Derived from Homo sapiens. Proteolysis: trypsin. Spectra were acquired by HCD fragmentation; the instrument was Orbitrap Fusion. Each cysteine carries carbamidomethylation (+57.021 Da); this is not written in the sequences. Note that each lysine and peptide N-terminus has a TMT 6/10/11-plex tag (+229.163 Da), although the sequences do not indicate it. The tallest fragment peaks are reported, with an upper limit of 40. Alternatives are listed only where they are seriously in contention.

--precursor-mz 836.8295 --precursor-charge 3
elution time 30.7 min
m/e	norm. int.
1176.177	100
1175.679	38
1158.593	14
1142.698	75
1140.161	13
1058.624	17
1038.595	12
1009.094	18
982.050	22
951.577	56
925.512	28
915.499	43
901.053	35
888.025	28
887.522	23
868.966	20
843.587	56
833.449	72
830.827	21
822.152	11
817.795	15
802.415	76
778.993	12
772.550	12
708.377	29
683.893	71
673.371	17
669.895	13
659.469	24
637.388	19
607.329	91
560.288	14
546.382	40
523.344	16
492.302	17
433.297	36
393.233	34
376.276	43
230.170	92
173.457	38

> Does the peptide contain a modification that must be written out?
No reportable modification.

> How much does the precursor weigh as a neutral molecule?
With 1.00728 as the proton mass, (m/z − 1.00728) × 3 = 2507.467 Da.

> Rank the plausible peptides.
{"YVDTPFGKPSDALILGK": 0.99}

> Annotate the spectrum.
230.170 whole tag; 607.329 b3; 1142.698 y9; 833.449 b11^2; 683.893 b8^2; 843.587 y6; 951.577 y14^2; 376.276 y1; 546.382 y3; 433.297 y2; 901.053 y13^2; 393.233 b1; 708.377 b4; 925.512 b13^2; 659.469 y4; 982.050 b14^2; 830.827 parent-18^3; 868.966 b12^2; 1009.094 y15^2; 1058.624 y16^2; 492.302 b2; 778.993 y11^2; 772.550 y5; 1038.595 b15^2

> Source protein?
S-methyl-5'-thioadenosine phosphorylase (MTAP, Q13126), residues 33 to 49.

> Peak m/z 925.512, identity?
m/z 925.512, ion b13^2, the first 13 residues (YVDTPFGKPSDAL), charge 2+.

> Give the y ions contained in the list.
y1, y2, y3, y4, y5, y6, y9, y11, y13, y14, y15 and y16.

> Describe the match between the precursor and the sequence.
Calc. m/z 836.8275, error +2.3 ppm.